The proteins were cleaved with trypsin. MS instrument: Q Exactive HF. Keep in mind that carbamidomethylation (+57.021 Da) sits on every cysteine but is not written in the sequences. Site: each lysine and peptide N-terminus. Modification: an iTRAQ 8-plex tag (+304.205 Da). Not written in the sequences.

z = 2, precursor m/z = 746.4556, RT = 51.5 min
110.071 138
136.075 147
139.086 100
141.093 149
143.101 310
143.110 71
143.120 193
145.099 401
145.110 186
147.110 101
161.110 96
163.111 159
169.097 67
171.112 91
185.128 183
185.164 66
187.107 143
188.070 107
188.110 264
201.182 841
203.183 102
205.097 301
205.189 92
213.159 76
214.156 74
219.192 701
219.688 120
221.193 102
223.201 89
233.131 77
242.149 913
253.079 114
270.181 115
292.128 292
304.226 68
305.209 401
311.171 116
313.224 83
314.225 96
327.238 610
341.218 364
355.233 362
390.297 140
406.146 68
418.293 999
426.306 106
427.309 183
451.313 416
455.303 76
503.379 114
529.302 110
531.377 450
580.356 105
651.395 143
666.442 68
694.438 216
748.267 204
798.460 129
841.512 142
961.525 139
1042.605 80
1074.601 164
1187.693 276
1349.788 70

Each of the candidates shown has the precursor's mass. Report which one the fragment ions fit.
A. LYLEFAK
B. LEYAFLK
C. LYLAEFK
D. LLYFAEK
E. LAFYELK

D, LLYFAEK.

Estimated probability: 0.99
Fragment assignments: 418.293: b1, 531.377: b2, 451.313: y1, 305.209: cleaved tag, 694.438: b3, 1074.601: y6, 136.075: immonium Y, 651.395: y3, 841.512: b4, 390.297: a1, 961.525: y5, 798.460: y4, 503.379: a2, 529.302: y6-17^2, 580.356: y2, 666.442: a3